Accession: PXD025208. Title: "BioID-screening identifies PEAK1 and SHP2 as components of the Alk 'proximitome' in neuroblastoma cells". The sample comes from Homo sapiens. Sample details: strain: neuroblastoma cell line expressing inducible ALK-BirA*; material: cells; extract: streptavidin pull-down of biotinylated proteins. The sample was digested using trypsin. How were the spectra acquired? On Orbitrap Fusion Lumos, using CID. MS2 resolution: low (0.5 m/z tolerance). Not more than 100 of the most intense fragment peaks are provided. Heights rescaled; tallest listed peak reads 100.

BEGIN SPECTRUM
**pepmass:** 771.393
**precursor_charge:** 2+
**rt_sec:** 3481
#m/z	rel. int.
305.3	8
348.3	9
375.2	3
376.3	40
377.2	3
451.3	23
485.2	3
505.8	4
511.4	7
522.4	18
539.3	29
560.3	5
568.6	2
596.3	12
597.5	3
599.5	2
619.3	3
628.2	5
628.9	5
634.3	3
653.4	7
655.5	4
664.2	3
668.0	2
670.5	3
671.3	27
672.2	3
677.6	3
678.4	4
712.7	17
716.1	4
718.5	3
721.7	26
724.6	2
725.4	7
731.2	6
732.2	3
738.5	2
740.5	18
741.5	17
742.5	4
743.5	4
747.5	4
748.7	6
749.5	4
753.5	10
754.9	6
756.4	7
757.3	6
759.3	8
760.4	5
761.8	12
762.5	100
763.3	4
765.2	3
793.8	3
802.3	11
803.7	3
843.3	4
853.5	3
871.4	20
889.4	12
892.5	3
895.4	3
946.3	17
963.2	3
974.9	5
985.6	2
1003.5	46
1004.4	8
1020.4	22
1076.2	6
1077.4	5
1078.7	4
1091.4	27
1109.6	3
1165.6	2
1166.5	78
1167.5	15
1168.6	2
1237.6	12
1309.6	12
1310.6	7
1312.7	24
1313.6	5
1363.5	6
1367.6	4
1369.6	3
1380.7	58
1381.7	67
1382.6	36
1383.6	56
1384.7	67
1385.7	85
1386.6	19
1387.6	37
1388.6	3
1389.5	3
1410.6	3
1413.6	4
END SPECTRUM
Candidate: [+304.2071]-AYGGSMC[+45.9877]AK[+304.2071]
Probability: 0.99
Next best: none close
Mods: a TMTpro tag on the N-terminus, methylthio (MMTS) blocking on C7 and a TMTpro tag on K9
Theoretical neutral mass: 1540.7697 Da
Matched intensity: 41%
Taxon: Homo sapiens
Residues whose order the peaks leave open: none
Assignments: [(451.3, "y(1)"), (522.4, "y(2)"), (671.3, "y(3)"), (802.3, "y(4)"), (889.4, "y(5)"), (946.3, "y(6)"), (1003.5, "y(7)"), (1166.5, "y(8)"), (376.3, "b(1)"), (539.3, "b(2)"), (596.3, "b(3)"), (653.4, "b(4)"), (740.5, "b(5)"), (1020.4, "b(7)"), (1091.4, "b(8)"), (853.5, "b(6)-H2O"), (348.3, "a(1)"), (511.4, "a(2)"), (871.4, "b(6) or y(5)-H2O"), (762.5, "precursor-H2O++"), (377.2, "b(1) isotope"), (597.5, "b(3) isotope"), (672.2, "y(3) isotope"), (1004.4, "y(7) isotope"), (1167.5, "y(8) isotope")]